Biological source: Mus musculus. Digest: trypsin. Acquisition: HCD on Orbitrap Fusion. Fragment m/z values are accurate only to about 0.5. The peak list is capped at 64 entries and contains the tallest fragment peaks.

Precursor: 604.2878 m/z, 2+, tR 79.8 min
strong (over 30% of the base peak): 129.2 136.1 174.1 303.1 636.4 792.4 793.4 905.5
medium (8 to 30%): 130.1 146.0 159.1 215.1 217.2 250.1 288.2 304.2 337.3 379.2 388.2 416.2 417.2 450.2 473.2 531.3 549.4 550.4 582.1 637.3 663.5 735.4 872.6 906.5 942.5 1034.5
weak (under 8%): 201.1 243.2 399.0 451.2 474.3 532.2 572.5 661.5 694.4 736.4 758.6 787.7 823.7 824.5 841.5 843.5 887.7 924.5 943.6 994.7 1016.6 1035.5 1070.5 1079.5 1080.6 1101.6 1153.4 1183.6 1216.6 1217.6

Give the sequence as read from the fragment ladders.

The uncharged mass of the precursor at m/z 604.2878 (2+) is 1206.561 Da.

y series, C-terminal residue first, counted from water plus a proton (19.018):
y2 250.1: +231.1 = a mass that would fit C + K/Q
y3 379.2: +129.1 = E
y4 450.2: +71.0 = A
y5 549.4: +99.2 = V
y6 636.4: +87.0 = S
y7 735.4: +99.0 = V
y8 792.4: +57.0 = G
y9 905.5: +113.1 = L/I
y10 1034.5: +129.0 = E
MH+ minus the last y ion: 173.1 = a stretch that the mass alone does not identify

b series (read from the N-terminus; start 1.007, a proton):
b(n) 174.1: +173.1 = a stretch that the mass alone does not identify
b(n) 303.1: +129.0 = E
b(n) 416.2: +113.1 = L/I
b(n) 473.2: +57.0 = G
b(n) 572.5: +99.3 = V

From these steps alone: [gap 173.1]ELGVSVAE[gap 231.1]. L stands for leucine or isoleucine, which have the same mass.

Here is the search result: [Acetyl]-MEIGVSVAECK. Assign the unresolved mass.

173.1: [Acetyl]-M, 173.051 by calculation
231.1: CK, 231.104 by calculation
The whole peptide comes to 1206.562 Da, against 1206.561 measured.

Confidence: 99%
Assignments: 129.2 = y1-H2O | 146.0 = a1 | 174.1 = b1 | 250.1 = y2 | 303.1 = b2 | 379.2 = y3 | 388.2 = a3 | 416.2 = b3 | 450.2 = y4 | 451.2 = y4 isotope | 473.2 = b4 | 474.3 = b4 isotope | 531.3 = y5-H2O | 549.4 = y5 | 572.5 = b5 | 636.4 = y6 | 637.3 = y6 isotope | 735.4 = y7 | 736.4 = y7 isotope | 792.4 = y8 | 793.4 = y8 isotope | 905.5 = y9 | 906.5 = y9 isotope | 1016.6 = y10-H2O | 1034.5 = y10 | 1035.5 = y10 isotope